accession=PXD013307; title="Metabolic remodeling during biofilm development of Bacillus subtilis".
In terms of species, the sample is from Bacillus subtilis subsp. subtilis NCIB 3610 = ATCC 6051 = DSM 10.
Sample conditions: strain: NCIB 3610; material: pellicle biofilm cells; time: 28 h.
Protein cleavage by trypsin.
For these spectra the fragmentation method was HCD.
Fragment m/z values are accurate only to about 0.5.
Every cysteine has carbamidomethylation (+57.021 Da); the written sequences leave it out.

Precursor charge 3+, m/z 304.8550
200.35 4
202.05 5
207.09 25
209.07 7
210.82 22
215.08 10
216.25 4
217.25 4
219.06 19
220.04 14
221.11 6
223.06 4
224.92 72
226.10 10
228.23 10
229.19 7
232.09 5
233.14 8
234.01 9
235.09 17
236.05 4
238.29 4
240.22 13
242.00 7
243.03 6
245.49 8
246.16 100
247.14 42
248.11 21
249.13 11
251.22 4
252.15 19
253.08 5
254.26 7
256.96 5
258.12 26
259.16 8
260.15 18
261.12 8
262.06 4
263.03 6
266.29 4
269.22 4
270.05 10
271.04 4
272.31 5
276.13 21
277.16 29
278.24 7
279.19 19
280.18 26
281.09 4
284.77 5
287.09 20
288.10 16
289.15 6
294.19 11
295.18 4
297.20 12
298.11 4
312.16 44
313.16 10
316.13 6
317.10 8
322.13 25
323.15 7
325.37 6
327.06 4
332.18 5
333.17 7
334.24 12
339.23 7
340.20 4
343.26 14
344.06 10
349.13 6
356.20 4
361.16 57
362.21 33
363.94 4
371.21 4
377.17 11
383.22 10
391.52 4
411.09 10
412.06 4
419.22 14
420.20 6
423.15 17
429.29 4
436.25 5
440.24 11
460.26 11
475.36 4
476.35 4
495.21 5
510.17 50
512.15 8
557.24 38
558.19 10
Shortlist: {"NLKPVDVK": "90%"}
PTMs: none; Chemical formula: C41H73N11O12; Calculated mass: 911.5440 Da; Error: -0.9 ppm; Explained intensity: 21%; Protein: UDP-N-acetylglucosamine 1-carboxyvinyltransferase 2 (murAB, P19670); Species: Bacillus subtilis; Stretches of unproven order: N1-K3, V7-K8
Interpreted peaks:
228.23	b2 or y2-H2O
246.16	y2
279.19	y5++
334.24	b6++ or y6-H2O++
343.26	y6++ or y3-H2O
356.20	b3
361.16	y3
460.26	y4
557.24	y5
558.19	y5 M+1